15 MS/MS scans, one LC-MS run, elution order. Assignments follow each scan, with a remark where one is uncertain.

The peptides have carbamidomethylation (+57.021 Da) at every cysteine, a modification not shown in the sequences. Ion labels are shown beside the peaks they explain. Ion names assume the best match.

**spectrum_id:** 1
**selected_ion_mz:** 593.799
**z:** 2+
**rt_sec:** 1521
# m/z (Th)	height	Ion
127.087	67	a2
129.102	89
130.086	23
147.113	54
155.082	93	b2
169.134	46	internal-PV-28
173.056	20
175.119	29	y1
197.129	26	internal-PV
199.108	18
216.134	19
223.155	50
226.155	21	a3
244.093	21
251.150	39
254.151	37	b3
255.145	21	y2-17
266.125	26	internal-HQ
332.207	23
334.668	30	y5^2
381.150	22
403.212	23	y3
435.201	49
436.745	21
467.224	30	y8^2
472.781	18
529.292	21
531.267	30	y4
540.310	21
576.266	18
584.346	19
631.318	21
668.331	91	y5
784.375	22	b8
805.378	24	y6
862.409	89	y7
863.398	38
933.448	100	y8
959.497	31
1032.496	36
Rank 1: GPVAGHHQMPR [high]
Modified residues: none | Chemical formula: C50H79N19O13S | Bond coverage: 8 of 10 | Species: Homo sapiens

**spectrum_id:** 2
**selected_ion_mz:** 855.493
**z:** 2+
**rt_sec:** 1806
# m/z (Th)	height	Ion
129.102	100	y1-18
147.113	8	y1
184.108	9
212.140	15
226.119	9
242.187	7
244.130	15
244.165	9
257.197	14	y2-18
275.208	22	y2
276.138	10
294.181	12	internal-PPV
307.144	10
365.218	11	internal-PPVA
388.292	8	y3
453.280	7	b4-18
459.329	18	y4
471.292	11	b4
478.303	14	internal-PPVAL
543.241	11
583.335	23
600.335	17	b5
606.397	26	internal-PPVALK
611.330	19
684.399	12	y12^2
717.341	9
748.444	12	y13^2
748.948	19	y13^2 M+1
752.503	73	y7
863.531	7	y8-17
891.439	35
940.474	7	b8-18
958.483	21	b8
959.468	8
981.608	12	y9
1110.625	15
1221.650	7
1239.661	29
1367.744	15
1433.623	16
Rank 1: VDKKEETQPPVALKK [high]
Modified residues: none | Chemical formula: C76H132N20O24 | Bond coverage: 10 of 14 | Species: Homo sapiens

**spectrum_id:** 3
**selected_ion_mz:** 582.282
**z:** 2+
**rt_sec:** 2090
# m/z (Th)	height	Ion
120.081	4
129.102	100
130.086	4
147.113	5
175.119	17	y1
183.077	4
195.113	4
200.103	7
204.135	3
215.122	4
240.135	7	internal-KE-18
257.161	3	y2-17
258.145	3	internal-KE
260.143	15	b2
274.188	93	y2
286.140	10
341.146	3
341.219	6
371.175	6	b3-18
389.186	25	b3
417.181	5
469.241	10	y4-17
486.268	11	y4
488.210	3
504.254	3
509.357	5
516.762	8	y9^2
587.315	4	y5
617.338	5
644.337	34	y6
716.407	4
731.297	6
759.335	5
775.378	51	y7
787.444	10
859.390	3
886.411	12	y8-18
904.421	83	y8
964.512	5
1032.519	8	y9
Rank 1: MKEMGTPDVR [high]
Modified residues: none | Chemical formula: C47H82N14O16S2 | Bond coverage: 8 of 9 | Species: Homo sapiens

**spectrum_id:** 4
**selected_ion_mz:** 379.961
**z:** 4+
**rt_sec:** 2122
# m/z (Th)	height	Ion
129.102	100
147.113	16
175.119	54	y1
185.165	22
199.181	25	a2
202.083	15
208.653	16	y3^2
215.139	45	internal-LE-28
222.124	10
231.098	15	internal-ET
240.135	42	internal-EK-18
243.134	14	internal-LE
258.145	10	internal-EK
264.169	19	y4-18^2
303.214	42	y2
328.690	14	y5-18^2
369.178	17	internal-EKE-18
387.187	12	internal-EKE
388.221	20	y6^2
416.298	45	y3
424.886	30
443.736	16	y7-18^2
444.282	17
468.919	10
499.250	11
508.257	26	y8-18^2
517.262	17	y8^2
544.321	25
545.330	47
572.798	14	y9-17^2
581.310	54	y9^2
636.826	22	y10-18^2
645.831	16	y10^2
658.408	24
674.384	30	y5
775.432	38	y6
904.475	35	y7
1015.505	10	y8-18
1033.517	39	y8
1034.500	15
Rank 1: ILEKEETEELKR [high]
Modified residues: none | Chemical formula: C65H113N17O24 | Bond coverage: 9 of 11 | Species: Homo sapiens

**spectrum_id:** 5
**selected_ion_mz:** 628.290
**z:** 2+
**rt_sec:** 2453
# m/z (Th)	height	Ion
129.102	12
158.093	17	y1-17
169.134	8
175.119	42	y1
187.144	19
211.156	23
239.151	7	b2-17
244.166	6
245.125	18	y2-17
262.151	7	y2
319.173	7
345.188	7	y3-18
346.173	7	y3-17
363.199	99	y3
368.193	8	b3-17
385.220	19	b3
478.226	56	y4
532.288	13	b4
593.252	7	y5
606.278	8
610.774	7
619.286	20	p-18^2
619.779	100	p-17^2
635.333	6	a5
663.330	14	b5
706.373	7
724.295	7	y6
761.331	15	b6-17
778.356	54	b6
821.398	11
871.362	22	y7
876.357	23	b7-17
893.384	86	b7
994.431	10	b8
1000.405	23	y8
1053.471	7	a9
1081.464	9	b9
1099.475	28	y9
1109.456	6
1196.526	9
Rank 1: RVEFMDDTSR [high]
Modified residues: none | Chemical formula: C51H82N16O19S | Bond coverage: 9 of 9 | Species: Homo sapiens

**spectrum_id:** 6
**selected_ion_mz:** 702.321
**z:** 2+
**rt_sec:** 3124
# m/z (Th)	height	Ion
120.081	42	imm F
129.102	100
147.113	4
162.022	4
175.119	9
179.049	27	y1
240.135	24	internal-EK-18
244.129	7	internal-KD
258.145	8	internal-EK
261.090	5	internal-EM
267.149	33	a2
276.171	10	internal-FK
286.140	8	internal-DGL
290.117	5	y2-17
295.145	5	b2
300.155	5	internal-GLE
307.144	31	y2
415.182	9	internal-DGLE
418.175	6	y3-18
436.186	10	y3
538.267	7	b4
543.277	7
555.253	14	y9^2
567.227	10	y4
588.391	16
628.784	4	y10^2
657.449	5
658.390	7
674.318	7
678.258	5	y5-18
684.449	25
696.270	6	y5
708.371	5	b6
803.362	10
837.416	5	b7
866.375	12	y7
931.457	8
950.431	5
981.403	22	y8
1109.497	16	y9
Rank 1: FFKDGLEMEKC [high]
Modified residues: only the fixed ones | Chemical formula: C62H94N14O19S2 | Bond coverage: 9 of 10 | Species: Homo sapiens

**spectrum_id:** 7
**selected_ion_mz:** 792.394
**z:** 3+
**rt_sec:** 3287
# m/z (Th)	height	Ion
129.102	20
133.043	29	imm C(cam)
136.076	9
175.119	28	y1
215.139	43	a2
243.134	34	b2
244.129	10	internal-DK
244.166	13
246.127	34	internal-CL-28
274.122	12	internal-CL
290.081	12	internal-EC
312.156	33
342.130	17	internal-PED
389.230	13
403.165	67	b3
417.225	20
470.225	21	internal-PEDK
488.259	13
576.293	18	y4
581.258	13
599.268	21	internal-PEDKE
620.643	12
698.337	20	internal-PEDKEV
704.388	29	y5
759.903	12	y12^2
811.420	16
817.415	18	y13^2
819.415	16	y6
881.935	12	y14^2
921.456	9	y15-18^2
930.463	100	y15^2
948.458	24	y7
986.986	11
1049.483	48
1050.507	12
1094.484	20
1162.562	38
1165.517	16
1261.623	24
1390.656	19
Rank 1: LECLPEDKEVLTEDKCLQR [high]
Modified residues: only the fixed ones | Chemical formula: C99H167N27O36S2 | Bond coverage: 11 of 18 | Species: Homo sapiens

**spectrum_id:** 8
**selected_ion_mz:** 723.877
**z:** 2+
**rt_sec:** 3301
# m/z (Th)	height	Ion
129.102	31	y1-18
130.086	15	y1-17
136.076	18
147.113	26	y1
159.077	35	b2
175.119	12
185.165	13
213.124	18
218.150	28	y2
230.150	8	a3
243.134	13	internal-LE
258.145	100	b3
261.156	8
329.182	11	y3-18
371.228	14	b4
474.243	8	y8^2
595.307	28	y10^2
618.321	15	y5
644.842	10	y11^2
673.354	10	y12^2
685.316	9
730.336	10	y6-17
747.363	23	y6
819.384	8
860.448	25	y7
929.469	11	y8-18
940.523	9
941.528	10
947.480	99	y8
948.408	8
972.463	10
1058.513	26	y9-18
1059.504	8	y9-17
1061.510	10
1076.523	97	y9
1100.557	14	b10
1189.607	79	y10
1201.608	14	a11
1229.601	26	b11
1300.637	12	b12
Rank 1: TGVLESIERDEAK [high]
Modified residues: none | Chemical formula: C60H103N17O24 | Bond coverage: 11 of 12 | Species: Homo sapiens

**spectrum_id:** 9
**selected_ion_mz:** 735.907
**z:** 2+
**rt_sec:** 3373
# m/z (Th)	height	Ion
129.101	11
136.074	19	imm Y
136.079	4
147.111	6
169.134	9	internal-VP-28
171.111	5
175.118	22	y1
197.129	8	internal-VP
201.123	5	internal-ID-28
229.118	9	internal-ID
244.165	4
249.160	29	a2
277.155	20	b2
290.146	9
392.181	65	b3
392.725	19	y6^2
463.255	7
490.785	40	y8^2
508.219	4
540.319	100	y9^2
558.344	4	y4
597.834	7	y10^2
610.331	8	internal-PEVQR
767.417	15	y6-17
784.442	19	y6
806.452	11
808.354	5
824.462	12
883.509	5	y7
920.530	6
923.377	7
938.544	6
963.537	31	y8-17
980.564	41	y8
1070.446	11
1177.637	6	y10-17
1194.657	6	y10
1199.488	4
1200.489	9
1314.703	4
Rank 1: YIDVPVPEVQRR [high]
Modified residues: none | Chemical formula: C66H107N19O19 | Bond coverage: 7 of 11 | Species: Homo sapiens

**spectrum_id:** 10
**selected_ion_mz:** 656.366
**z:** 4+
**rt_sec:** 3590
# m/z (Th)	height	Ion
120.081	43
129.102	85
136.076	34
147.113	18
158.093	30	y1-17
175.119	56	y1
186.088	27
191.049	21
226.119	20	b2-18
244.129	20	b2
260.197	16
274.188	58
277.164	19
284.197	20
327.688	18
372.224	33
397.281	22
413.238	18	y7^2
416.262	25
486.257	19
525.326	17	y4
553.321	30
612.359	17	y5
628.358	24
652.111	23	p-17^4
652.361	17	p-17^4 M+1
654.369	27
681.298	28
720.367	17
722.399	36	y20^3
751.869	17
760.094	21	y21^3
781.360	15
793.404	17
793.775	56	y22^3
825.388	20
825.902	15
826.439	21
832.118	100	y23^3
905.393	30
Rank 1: KDTLTSRPAQGVVTTLENVSPPRR [fairly high]
Modified residues: none | Chemical formula: C111H192N36O37 | Bond coverage: 8 of 23 | Species: Homo sapiens

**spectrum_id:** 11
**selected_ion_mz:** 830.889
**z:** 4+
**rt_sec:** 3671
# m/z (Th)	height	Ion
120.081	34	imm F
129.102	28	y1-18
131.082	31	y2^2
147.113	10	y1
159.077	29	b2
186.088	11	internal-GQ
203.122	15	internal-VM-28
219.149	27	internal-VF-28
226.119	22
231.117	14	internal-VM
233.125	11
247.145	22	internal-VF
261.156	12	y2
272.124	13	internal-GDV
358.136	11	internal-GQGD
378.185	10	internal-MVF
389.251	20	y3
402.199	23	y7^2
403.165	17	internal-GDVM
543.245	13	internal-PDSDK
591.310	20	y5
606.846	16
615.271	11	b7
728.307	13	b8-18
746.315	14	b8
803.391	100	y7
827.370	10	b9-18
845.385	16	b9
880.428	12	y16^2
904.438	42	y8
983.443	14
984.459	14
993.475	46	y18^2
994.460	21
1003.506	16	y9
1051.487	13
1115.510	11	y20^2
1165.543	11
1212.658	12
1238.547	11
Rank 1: SAGQGDVMVFVEDPEGNKEEAQVTPDSDKNK [fairly high]
Modified residues: none | Chemical formula: C138H218N38O55S | Bond coverage: 14 of 30 | Species: Homo sapiens

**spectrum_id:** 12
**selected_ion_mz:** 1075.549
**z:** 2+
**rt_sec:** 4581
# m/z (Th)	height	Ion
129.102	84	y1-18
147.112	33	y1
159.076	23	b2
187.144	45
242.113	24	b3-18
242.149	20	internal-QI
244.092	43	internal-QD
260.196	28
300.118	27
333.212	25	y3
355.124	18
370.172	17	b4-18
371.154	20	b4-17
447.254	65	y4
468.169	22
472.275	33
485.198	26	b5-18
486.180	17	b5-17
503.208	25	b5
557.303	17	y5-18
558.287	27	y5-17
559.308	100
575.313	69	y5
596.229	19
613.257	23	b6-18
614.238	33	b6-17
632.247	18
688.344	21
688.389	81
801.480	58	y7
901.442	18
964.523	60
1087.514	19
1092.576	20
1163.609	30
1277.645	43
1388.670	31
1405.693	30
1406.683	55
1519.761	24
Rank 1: TGTQDQIQNAQYLLQNSVK selected as M+1 [medium]

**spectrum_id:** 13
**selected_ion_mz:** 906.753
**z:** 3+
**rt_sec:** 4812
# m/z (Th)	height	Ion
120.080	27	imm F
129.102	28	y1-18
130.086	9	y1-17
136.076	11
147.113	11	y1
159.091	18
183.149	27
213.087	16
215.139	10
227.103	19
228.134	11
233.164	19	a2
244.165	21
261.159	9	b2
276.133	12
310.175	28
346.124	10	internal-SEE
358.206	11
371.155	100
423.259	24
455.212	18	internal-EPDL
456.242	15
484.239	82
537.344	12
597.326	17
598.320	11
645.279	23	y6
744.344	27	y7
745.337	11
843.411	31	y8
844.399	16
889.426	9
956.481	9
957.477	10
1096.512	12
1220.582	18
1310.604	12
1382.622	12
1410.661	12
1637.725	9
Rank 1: FLSEEFQNSPEPDLEIVVCSGHGK [fairly high]
Modified residues: only the fixed ones | Chemical formula: C119H180N30O41S | Bond coverage: 5 of 23 | Species: Homo sapiens

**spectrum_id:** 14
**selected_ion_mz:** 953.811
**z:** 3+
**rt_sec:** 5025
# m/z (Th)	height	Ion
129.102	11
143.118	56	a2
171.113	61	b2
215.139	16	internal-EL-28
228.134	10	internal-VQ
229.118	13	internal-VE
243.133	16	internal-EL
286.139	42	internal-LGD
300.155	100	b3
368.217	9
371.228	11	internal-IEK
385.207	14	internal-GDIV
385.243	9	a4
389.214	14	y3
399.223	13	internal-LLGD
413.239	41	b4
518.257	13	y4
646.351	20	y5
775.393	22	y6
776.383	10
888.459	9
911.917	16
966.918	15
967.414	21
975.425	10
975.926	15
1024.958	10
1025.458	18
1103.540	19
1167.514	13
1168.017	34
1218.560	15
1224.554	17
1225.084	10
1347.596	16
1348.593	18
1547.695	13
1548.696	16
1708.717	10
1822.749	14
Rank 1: AVELLGDIVQNCSLEDSQIEKERDV [fairly high]
Modified residues: only the fixed ones | Chemical formula: C119H199N33O46S | Bond coverage: 7 of 24 | Species: Homo sapiens

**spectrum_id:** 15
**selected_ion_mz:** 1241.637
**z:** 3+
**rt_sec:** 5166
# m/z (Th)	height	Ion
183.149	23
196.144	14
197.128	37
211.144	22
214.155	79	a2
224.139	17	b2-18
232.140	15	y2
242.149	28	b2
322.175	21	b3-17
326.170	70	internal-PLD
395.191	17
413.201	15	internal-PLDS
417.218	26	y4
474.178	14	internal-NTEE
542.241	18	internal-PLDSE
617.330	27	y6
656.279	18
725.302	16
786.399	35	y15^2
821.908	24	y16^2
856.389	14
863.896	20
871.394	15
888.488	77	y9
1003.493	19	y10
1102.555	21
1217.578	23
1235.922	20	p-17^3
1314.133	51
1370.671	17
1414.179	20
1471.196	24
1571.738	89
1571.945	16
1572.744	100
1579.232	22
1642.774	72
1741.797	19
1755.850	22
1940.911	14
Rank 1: QLPLDSENSINTEEVINAIAPEKDVDGLTSINAGR [low]

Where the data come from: Species sampled: Homo sapiens. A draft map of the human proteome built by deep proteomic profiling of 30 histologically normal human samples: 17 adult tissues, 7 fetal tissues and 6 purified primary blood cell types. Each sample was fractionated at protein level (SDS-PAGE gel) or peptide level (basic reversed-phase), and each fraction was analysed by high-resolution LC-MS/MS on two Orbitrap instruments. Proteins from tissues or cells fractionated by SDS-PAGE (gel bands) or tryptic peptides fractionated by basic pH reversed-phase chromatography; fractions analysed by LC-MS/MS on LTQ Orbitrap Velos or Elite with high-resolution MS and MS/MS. Experimental condition: clinical group: histologically normal; time: fetal; material: liver; extract: basic reversed-phase peptide fractionation; method: basic reversed-phase fractionation, LTQ Orbitrap Elite; fraction: 16. For these spectra the fragmentation method was HCD.